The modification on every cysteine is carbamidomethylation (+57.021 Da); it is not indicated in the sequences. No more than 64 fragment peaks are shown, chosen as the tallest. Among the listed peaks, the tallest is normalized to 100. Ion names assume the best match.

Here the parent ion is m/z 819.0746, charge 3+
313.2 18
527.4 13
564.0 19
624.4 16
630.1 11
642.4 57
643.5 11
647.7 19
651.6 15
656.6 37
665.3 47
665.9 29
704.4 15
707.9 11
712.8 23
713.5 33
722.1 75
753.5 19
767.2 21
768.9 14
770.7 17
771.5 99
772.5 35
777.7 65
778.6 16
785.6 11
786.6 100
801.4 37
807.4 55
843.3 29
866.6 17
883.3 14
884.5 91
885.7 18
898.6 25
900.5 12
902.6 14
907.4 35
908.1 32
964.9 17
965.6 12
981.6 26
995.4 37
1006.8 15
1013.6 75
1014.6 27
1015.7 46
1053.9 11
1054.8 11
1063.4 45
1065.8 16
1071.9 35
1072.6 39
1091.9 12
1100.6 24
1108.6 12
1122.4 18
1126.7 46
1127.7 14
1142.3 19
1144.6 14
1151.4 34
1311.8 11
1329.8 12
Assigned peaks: 313.2 [y3 +GTK(+8.01)]; 527.4 [y5 +TL]; 642.4 [y6 +D]; 771.5 [y7 +E]; 884.5 [y8 +L]; 1013.6 [y9 +E]; 1126.7 [y10 +L]; 1311.8 [y12 +NA]; 656.6 [y12^2+]; 767.2 [b8]; 981.6 [b10 +TL]; 1144.6 [b11 +Y]; 630.1 [b12^2+ +N]; 1329.8 [b13 +A]; 665.3 [b13^2+]; 722.1 [b14^2+ +L]; 786.6 [b15^2+ +E]; 843.3 [b16^2+ +L]; 907.4 [b17^2+ +E]; 964.9 [b18^2+ +D]; 1015.7 [b19^2+ +T]; 1071.9 [b20^2+ +L]; 1100.6 [b21^2+ +G]; 1151.4 [b22^2+ +T]; 624.4 [y6-H2O]; 753.5 [y7-H2O]; 866.6 [y8-H2O]; 785.6 [y14-H2O^2+]; 900.5 [y16-H2O^2+]; 898.6 [b17-H2O^2+]; 1142.3 [b22-H2O^2+]; 564.0 [y10^2+ or b11-H2O^2+]; 643.5 [y6 isotope]; 772.5 [y7 isotope]; 885.7 [y8 isotope]; 1014.6 [y9 isotope]; 1127.7 [y10 isotope]
Sequence: GHIGDSAETLYNALELEDTLGTK(+8.01) (prob. 99%)
Modified residues: a heavy SILAC label on K23
Molecular formula: C99[13C]6H167N25[15N]2O40
Monoisotopic mass: 2454.2006 Da
Precursor mass error: +0.6 ppm
Intensity explained: 66%
Cleavages seen: 14 of 22
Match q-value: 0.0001
Taxon: Staphylococcus aureus
Stretches of unproven order: G1-E8, T9-L10

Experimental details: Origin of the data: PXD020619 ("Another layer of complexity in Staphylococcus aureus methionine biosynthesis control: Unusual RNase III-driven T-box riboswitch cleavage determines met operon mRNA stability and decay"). Species of origin: Staphylococcus aureus subsp. aureus str. Newman. Protein cleavage by trypsin. The fragmentation method was CID. Low-resolution MS/MS; allow 0.5 m/z on fragment masses.